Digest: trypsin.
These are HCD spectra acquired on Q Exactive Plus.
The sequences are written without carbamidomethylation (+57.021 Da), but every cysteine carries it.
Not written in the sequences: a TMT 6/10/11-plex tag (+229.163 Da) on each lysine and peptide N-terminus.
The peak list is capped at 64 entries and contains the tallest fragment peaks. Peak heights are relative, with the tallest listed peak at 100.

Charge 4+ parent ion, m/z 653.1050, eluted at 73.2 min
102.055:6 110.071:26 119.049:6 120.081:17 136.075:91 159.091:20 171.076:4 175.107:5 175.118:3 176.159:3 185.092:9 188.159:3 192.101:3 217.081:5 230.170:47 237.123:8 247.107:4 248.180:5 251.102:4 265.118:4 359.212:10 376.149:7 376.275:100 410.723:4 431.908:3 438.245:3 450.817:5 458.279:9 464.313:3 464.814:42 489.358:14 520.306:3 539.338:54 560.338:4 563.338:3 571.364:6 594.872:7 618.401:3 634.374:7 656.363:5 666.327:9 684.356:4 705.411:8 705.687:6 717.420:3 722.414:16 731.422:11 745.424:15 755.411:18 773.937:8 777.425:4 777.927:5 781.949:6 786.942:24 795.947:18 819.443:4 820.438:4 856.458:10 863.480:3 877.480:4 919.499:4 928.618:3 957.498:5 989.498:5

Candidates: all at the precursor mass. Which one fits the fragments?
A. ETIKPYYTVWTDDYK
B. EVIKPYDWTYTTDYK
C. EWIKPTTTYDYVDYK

The answer is B, EVIKPYDWTYTTDYK.

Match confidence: 0.99
Identified fragments: y1+ (376.28), imm(Y) (136.08), y2+ (539.34), tag ion (230.17), b4++ (464.81), b9-H2O++ (786.94), imm(W) (159.09), y4+ (755.41), b9++ (795.95), b8++ (745.42), y5+ (856.46), b1+ (359.21), b2+ (458.28), int TY-CO (237.12), b6++ (594.87), int PYD (376.15), b3+ (571.36), imm(E) (102.06), int TD (217.08), b10++ (877.48), int TY (265.12), int TY-H2O (247.11), b4+ (928.62)